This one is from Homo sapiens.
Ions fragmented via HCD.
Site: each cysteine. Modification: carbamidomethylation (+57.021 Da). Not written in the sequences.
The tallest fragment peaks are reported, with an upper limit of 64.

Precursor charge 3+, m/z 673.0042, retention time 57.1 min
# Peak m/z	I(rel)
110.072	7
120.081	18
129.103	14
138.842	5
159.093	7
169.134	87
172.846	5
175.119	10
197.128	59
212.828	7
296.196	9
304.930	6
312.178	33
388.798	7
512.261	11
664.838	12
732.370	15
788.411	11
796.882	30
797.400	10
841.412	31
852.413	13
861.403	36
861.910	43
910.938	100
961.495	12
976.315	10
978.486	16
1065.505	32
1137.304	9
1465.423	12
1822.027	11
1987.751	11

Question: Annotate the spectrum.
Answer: y16 2+ at 910.938 | a2 at 169.134 | b2 at 197.128 | y15 2+ isotope at 861.910 | y15 2+ at 861.403 | y2 at 312.178 | y9 at 1065.505 | y7 at 841.412 | y14 2+ at 796.882 | y8 at 978.486 | y13 2+ at 732.370 | y15-H2O 2+ at 852.413 | y4 at 512.261 | y1 at 175.119 | b3 at 296.196 | Imm-H at 110.072

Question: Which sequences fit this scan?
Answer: PVVEEGEVLSHSLEAEHR - 99%

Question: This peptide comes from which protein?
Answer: Vasculin-like protein 1 (GPBP1L1, Q9HC44), residues 373 to 390.

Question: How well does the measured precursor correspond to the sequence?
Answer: Referenced to the computed m/z of 673.0044, the error is -0.2 ppm.